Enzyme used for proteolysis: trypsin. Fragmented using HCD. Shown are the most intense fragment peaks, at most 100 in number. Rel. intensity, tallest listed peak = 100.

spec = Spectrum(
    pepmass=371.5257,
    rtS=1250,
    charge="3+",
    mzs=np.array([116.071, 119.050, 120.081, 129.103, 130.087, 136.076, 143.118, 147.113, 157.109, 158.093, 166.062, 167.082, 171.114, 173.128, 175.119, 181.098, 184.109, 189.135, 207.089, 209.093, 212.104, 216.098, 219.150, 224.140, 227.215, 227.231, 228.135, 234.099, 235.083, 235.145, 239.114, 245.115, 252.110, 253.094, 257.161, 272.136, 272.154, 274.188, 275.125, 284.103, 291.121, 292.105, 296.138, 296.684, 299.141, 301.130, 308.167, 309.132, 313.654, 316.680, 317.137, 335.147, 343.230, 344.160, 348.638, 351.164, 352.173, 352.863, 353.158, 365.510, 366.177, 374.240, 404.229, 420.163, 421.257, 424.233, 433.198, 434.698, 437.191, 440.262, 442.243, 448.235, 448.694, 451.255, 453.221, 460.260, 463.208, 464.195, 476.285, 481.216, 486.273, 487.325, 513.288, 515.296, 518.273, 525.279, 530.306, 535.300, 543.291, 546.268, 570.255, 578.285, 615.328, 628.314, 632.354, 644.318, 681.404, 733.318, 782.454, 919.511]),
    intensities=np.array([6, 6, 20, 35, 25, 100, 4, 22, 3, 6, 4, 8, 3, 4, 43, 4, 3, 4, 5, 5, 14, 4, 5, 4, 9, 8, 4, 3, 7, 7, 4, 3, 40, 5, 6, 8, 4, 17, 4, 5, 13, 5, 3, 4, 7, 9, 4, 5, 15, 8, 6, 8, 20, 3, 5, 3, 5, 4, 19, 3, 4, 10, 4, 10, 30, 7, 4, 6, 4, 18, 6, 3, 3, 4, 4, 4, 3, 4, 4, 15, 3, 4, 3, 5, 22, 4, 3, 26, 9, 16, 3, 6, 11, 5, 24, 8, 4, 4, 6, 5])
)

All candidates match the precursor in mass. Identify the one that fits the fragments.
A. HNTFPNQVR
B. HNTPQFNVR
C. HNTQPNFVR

Answer: C
b and y ions matched in the spectrum: 5 for A, 5 for B and 9 for C.

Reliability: very high
Labelled peaks: 120.081 = immonium F | 157.109 = y_1-H2O | 158.093 = y_1-NH3 | 175.119 = y_1 | 234.099 = b_2-H2O | 235.083 = b_2-NH3 | 252.110 = b_2 | 257.161 = y_2-NH3 | 274.188 = y_2 | 308.167 = y_5-NH3 2+ | 316.680 = y_5 2+ | 335.147 = b_3-H2O | 353.158 = b_3 | 404.229 = y_3-NH3 | 421.257 = y_3 | 453.221 = a_4 | 463.208 = b_4-H2O | 464.195 = b_4-NH3 | 481.216 = b_4 | 518.273 = y_4-NH3 | 535.300 = y_4 | 615.328 = y_5-NH3 | 632.354 = y_5